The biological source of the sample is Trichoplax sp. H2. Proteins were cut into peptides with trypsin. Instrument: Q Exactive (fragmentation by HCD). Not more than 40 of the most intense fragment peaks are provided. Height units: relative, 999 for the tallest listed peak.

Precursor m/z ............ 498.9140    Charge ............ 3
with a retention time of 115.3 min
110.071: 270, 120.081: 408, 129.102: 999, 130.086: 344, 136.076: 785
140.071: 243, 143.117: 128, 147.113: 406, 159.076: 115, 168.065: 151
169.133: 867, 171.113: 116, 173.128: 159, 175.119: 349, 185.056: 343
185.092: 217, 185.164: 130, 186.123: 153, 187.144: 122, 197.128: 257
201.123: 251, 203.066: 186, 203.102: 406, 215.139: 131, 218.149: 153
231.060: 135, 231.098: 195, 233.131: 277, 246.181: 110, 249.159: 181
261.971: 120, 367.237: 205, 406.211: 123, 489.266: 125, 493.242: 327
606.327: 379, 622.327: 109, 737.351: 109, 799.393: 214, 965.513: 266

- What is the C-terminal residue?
  Residue: lysine (K).

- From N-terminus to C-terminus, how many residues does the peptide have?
  13 residues.

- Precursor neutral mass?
  Subtract 1.00728 from the m/z and multiply the result by 3: 1493.720 Da.

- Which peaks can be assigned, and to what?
  147.113 -> y(1) | 246.181 -> y(2) | 406.211 -> y(3) | 493.242 -> y(4) | 606.327 -> y(5) | 965.513 -> y(8) | 231.060 -> b(2) | 129.102 -> y(1)-H2O | 130.086 -> y(1)-NH3 | 203.066 -> a(2) | 136.076 -> imm. Y

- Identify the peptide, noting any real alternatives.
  {"DDNGKPYVLSC(cam)VK": "very high, 99%"}